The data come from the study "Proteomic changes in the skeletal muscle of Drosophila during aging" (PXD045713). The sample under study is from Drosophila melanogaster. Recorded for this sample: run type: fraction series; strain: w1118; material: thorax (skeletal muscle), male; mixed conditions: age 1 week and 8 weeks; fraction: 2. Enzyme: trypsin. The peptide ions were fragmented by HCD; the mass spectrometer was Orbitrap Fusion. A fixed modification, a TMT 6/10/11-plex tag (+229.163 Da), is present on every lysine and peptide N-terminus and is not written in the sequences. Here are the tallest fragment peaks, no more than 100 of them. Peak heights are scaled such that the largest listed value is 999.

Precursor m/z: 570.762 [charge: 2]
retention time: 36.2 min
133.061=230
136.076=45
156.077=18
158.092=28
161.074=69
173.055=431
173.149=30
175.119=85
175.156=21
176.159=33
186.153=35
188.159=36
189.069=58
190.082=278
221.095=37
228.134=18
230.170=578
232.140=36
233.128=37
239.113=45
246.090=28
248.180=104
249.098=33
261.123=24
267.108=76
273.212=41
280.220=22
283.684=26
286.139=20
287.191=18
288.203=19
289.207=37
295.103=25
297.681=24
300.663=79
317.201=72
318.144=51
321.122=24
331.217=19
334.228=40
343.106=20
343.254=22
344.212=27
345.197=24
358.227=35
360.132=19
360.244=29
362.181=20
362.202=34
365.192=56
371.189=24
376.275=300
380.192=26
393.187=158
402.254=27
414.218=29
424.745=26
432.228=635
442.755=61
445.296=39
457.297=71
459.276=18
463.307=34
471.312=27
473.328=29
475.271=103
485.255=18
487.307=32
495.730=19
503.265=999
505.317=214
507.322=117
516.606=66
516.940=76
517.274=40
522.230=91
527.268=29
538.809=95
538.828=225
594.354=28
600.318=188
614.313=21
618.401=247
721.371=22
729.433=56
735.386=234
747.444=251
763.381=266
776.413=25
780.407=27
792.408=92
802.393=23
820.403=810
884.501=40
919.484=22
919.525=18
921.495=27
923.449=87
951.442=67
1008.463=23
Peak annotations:
- y1, 133.061
- immonium Y, 136.076
- internal-GM-CO, 161.074
- y2-NH3, 173.055
- internal-GM, 189.069
- y2, 190.082
- intact tag, 230.170
- internal-PY-CO, 233.128
- internal-GMG, 246.090
- internal-PY, 261.123
- a1, 289.207
- b1, 317.201
- internal-PYG, 318.144
- y3, 321.122
- y4-H2O, 360.132
- b2-H2O, 414.218
- b2, 432.228
- a3, 475.271
- b3-H2O, 485.255
- b3, 503.265
- b4, 600.318
- a5, 735.386
- b5, 763.381
- a6, 792.408
- b6-H2O, 802.393
- b6, 820.403
- a7, 923.449
- b7, 951.442
- b8, 1008.463
Match: SDAPYGMGN [confident]
Theoretical neutral mass: 1139.5120 Da; Matched intensity: 59%; Backbone bonds with an ion: 8 of 8; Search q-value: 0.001; From protein: RE23868p (Dmel\CG6295, Q9VB93); Residues: 330-338; Organism: Drosophila melanogaster; Measured neutral mass: 1139.509 Da; Residues whose order the peaks leave open: none